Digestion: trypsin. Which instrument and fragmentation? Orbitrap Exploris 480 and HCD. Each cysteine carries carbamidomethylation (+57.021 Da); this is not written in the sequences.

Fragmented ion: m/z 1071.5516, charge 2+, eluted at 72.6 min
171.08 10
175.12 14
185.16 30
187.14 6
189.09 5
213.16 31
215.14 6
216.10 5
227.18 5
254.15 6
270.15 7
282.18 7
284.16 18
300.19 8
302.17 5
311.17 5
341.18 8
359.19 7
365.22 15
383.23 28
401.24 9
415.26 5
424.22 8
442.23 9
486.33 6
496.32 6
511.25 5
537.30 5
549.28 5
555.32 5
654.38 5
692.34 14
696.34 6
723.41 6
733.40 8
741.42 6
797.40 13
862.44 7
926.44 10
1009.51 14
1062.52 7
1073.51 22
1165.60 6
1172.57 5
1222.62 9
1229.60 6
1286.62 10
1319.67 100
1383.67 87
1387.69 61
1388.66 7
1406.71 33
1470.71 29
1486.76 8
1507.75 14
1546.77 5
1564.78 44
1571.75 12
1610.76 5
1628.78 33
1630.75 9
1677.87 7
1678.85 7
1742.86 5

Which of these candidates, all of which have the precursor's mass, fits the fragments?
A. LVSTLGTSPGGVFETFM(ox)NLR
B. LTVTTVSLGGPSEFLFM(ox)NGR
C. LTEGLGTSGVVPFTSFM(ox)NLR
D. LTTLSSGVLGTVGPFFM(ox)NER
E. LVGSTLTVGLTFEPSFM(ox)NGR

Best fit: A

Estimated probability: 0.99
Assignments: 175.12 = y1, 549.28 = y4, 797.40 = y6, 926.44 = y7, 1073.51 = y8, 1172.57 = y9, 1229.60 = y10, 1286.62 = y11, 1383.67 = y12, 692.34 = y12(2+), 1470.71 = y13, 1571.75 = y14, 1628.78 = y15, 213.16 = b2, 300.19 = b3, 401.24 = b4, 733.40 = y6-CH4SO, 862.44 = y7-CH4SO, 1009.51 = y8-CH4SO, 1165.60 = y10-CH4SO, 1222.62 = y11-CH4SO, 1319.67 = y12-CH4SO, 1406.71 = y13-CH4SO, 1507.75 = y14-CH4SO, 1564.78 = y15-CH4SO, 1610.76 = y15-H2O, 1677.87 = y16-CH4SO, 282.18 = b3-H2O, 383.23 = b4-H2O, 496.32 = b5-H2O, 654.38 = b7-H2O, 185.16 = a2, 171.08 = internal ST-H2O, 187.14 = internal TL-CO, 189.09 = internal ST, 215.14 = internal TL, 284.16 = internal STL-H2O, 302.17 = internal STL, 311.17 = internal PGGV, 359.19 = internal STLG